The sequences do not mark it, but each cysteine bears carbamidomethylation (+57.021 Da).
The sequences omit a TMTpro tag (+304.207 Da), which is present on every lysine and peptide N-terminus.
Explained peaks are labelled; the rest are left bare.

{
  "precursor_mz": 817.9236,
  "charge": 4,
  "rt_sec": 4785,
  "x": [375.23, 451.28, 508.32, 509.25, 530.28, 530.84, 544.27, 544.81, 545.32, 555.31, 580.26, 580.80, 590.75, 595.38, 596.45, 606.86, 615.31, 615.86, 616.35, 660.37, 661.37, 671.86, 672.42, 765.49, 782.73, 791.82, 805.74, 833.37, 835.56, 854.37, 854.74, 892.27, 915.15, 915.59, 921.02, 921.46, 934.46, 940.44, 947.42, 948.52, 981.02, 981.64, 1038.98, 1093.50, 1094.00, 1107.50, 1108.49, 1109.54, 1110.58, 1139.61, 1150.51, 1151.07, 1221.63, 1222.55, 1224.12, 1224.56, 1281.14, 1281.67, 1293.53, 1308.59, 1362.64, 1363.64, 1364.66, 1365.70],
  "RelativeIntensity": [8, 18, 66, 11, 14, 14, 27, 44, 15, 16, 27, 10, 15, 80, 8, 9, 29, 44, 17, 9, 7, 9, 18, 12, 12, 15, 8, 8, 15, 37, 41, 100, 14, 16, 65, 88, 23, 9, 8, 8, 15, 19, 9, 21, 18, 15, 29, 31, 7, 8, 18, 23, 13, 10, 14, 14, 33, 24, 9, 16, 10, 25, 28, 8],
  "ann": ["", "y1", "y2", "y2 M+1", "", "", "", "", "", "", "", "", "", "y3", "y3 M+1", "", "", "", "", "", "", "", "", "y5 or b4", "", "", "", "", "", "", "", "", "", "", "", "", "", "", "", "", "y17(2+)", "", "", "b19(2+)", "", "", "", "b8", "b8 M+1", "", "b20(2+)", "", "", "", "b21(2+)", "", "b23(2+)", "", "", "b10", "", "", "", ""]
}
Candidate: IAEFDDGGAQPGATVTHDVNFGGLSGK - highly likely
Mods: only the fixed ones
Calculated mass: 3267.6657 Da
Bonds covered: 9 of 26
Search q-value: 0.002
From protein: Chitin binding protein (KY5_0914, A0A291Q2U6)
Residues: 120-146

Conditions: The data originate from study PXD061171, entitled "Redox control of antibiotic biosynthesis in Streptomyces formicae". Source species: Streptomyces formicae. The sample: material: whole-cell biomass; medium: SFM agar; time: 5 days growth. The peptides result from digestion with trypsin. Instrument: Orbitrap Eclipse, CID. Fragment m/z values are accurate only to about 0.5.